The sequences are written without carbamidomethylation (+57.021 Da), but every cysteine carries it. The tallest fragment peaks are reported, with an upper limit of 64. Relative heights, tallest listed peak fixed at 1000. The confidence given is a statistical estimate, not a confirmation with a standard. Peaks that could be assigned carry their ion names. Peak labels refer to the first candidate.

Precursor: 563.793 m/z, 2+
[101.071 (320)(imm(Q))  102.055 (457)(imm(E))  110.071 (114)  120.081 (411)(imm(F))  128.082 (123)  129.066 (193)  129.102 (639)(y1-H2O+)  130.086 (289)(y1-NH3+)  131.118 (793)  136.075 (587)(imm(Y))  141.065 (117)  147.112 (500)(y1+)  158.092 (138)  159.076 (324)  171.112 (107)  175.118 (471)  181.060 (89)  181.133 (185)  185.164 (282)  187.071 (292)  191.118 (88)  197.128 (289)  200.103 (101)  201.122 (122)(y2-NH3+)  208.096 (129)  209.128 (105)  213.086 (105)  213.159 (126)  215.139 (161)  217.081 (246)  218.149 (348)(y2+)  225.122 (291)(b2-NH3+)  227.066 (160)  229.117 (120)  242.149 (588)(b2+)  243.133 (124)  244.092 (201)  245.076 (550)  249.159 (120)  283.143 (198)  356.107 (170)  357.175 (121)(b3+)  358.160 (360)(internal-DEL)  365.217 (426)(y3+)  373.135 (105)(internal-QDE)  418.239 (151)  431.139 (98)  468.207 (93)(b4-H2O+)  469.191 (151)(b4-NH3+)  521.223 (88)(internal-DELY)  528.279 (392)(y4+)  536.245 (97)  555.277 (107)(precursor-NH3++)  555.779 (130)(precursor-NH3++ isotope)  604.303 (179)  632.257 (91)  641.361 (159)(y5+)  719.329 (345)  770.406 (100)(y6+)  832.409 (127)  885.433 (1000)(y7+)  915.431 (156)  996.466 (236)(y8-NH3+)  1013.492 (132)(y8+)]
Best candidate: LQDELYFAK
Estimated confidence: 99%
Mods: none
Chemical formula: C53H79N11O16
Matched intensity: 52%
Cleavages seen: 8 of 8
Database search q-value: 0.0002
Order not shown by the fragments: none

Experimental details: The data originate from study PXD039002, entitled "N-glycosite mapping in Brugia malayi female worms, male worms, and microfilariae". This one is from Brugia malayi. Sample conditions: material: whole worms; time: adult male; treatment: PNGase F deglycosylation in 18O water; extract: total tryptic peptides (no enrichment). Digested with trypsin. Instrument | Q Exactive.